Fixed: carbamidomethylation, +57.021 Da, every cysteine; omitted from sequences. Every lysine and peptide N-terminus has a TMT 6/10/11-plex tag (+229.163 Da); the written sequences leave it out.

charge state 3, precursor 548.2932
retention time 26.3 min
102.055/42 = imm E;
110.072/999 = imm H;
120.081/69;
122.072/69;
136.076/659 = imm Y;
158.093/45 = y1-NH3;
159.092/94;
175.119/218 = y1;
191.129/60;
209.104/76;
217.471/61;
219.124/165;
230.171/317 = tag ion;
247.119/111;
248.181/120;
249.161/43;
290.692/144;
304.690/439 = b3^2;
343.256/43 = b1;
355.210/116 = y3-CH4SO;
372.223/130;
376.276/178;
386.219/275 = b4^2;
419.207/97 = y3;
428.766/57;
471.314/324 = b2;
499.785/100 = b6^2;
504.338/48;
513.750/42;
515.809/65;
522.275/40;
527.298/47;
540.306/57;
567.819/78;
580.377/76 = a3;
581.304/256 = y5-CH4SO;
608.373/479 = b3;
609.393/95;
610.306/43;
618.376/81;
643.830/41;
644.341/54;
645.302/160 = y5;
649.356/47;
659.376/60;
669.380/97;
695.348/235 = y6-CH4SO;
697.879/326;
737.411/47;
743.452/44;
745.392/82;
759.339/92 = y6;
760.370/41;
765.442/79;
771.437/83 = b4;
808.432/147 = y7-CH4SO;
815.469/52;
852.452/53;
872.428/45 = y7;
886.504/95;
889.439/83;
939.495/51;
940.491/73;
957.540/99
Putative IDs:
- LQHYINPEPM[Oxidation]R - 99%
Chemical formula: C70[13C]4H116N19[15N]O20S; Precursor mass error: +4.7 ppm; Cleavages seen: 8 of 10; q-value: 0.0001; Protein: GPI-N-acetylgalactosamine transferase PGAP4 (Pgap4, Q5EB73); Position in protein: 251-261; Organism: Rattus norvegicus; Observed mass: 1641.858 Da; Residues whose order the peaks leave open: P7-E8, P9-M10

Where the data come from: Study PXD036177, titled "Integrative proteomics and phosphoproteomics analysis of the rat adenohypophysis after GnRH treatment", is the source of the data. Taxonomy: Rattus norvegicus. Experimental condition: material: adenohypophysis; multiplexed conditions: negative control and GnRH (gonadorelin) treated. Proteins were subjected to digestion with trypsin. Spectra from Q Exactive HF, fragmentation method HCD.